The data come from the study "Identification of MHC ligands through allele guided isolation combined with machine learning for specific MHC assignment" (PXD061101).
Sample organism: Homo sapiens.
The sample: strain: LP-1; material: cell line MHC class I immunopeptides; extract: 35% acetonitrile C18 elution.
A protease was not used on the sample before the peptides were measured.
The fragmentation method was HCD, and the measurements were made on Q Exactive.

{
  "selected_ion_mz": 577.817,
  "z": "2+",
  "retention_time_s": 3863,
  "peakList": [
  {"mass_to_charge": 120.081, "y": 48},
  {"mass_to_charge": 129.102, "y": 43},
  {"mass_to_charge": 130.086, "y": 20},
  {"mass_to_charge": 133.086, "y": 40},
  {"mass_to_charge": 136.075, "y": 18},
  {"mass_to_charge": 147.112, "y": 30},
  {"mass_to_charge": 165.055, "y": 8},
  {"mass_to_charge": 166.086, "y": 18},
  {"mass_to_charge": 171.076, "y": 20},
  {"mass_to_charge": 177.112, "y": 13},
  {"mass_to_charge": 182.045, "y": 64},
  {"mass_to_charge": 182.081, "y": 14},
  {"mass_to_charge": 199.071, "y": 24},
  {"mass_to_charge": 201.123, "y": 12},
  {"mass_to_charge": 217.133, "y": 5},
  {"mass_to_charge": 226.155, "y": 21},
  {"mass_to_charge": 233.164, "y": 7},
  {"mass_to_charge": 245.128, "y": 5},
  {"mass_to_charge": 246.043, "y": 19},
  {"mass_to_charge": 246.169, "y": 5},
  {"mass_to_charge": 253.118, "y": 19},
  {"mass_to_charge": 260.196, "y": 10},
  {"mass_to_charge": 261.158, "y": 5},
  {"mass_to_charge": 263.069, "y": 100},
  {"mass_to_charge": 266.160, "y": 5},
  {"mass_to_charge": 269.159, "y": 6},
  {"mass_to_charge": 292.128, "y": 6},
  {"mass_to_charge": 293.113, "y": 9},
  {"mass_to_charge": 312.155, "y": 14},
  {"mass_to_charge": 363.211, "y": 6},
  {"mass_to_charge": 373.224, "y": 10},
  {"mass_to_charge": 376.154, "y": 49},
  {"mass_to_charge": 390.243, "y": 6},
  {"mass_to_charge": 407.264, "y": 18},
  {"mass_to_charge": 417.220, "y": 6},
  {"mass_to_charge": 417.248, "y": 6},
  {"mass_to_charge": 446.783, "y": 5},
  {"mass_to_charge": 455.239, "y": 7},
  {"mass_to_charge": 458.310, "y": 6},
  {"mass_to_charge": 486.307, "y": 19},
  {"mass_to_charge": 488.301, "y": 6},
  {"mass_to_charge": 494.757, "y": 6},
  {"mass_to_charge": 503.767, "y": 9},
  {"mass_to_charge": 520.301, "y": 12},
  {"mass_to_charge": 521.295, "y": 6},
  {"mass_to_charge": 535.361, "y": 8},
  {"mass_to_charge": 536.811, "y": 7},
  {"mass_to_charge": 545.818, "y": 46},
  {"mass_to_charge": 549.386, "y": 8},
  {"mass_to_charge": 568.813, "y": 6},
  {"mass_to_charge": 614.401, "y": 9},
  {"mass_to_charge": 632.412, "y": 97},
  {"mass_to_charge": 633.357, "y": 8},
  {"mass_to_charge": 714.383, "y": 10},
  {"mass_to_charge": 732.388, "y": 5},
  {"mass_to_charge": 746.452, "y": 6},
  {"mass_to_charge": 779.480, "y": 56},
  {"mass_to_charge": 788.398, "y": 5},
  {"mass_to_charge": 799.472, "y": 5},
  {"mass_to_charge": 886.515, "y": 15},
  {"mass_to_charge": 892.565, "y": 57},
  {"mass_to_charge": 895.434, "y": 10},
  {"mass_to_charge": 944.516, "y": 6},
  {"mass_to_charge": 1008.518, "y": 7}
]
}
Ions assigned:
mz,ion
147.112,y_1 +K
260.196,y_2 +L
407.264,y_3 +F
535.361,y_4 +K
632.412,y_5 +P
779.480,y_6 +F
390.243,y_6++
892.565,y_7 +L
446.783,y_7++
520.301,y_8++ +M(+15.99)
263.069,b_2 +DM(+15.99)
376.154,b_3 +L
895.434,b_7
1008.518,b_8 +L
129.102,y_1-H2O
130.086,y_1-NH3
488.301,y_8-CH4SO++
199.071,b_2-CH4SO
312.155,b_3-CH4SO
944.516,b_8-CH4SO
545.818,p-CH4SO++
568.813,p-H2O++
217.133,internal FP-CO
226.155,internal PK
233.164,internal LF-CO
245.128,internal FP
261.158,internal LF
373.224,internal FPK
486.307,internal LFPK
120.081,imm F
Interpretation: DM(+15.99)LFPKFLK (0.99)
PTMs: oxidation on M2
Formula: C56H87N11O13S
Bonds covered: 8 of 8
Organism: Homo sapiens
Observed mass: 1153.619 Da
Stretches of unproven order: none